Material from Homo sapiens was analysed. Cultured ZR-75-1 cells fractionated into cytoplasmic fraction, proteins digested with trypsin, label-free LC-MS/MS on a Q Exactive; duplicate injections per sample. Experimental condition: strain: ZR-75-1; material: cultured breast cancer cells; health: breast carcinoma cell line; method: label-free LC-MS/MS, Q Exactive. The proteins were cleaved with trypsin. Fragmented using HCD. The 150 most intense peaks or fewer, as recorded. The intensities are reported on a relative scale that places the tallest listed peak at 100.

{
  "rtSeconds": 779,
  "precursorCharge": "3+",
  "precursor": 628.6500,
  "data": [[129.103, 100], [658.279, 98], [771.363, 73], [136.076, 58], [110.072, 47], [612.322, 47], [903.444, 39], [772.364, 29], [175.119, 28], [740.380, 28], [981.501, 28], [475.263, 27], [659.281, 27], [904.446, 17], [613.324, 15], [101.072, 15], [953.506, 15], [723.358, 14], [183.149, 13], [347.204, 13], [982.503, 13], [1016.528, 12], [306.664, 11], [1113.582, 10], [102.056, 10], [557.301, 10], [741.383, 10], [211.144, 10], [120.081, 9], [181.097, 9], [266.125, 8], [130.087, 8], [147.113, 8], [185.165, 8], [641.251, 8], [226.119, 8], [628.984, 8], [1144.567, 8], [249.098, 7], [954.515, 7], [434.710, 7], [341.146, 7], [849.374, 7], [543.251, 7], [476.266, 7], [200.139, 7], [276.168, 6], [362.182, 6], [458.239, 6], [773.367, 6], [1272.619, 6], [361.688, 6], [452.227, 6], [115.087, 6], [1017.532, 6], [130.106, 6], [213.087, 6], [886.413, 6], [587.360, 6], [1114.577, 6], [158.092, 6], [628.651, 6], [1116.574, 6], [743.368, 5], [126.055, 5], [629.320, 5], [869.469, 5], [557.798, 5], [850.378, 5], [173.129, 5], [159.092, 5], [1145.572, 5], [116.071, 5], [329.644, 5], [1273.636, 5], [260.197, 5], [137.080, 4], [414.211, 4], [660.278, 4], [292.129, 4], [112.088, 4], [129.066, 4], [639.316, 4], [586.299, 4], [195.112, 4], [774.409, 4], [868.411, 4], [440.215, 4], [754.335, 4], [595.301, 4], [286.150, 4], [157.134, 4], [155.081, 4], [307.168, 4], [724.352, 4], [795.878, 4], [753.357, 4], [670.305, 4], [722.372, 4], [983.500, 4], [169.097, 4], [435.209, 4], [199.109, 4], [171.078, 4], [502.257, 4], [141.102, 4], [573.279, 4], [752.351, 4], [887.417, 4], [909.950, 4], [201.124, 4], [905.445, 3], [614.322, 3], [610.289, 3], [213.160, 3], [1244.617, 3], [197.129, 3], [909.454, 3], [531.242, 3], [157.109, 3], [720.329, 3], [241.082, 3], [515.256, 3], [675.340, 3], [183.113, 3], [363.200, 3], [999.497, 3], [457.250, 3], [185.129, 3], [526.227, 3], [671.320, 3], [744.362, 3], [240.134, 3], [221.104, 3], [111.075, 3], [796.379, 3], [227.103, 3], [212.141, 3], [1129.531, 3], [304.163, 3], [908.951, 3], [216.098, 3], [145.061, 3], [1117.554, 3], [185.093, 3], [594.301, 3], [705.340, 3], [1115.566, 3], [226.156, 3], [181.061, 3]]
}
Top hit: REQEDLPLYQHQATR, probability 0.99
Modified residues: none | Monoisotopic mass: 1882.9286 Da | Share of listed intensity explained: 69% | From protein: InaD-like protein (PATJ, Q8NI35) | Species: Homo sapiens
Marked peaks:
ion	m/z
Q immonium	101.072
E immonium	102.056
H immonium	110.072
H immonium M+1	111.075
R-NH3 immonium	112.088
Y immonium	136.076
Y immonium M+1	137.080
y_1-H2O	157.109
y_1-NH3	158.092
y_1	175.119
internal LP-CO	183.149
internal LP	211.144
internal QH	266.125
y_2	276.168
b_2	286.150
internal YQ	292.129
y_5++	306.664
y_5++ M+1	307.168
b_5++	329.644
y_3	347.204
y_6-H2O++	361.688
y_6-NH3++	362.182
b_3	414.211
b_7++	434.710
b_7++ M+1	435.209
y_7++	452.227
y_4-H2O	457.250
y_4-NH3	458.239
y_4	475.263
y_4 M+1	476.266
a_4	515.256
b_4-NH3	526.227
b_4	543.251
y_5-NH3	595.301
y_5	612.322
y_5 M+1	613.324
y_5 M+2	614.322
prec+++	628.651
prec+++ M+1	628.984
prec+++ M+2	629.320
b_5-NH3	641.251
b_5	658.279
b_5 M+1	659.281
b_11++	705.340
y_6-H2O	722.372
y_6-NH3	723.358
y_6	740.380
y_6 M+1	741.383
a_6	743.368
b_6-H2O	753.357
b_6-NH3	754.335
b_6	771.363
b_6 M+1	772.364
b_6 M+2	773.367
b_7	868.411
y_7-NH3	886.413
y_7-NH3 M+1	887.417
y_7	903.444
y_7 M+1	904.446
y_7 M+2	905.445
a_8	953.506
a_8 M+1	954.515
b_8	981.501
b_8 M+1	982.503
b_8 M+2	983.500
y_8-NH3	999.497
y_8	1016.528
y_8 M+1	1017.532
y_9	1113.582
y_9 M+1	1114.577
a_9	1116.574
b_9	1144.567
b_9 M+1	1145.572
b_10	1272.619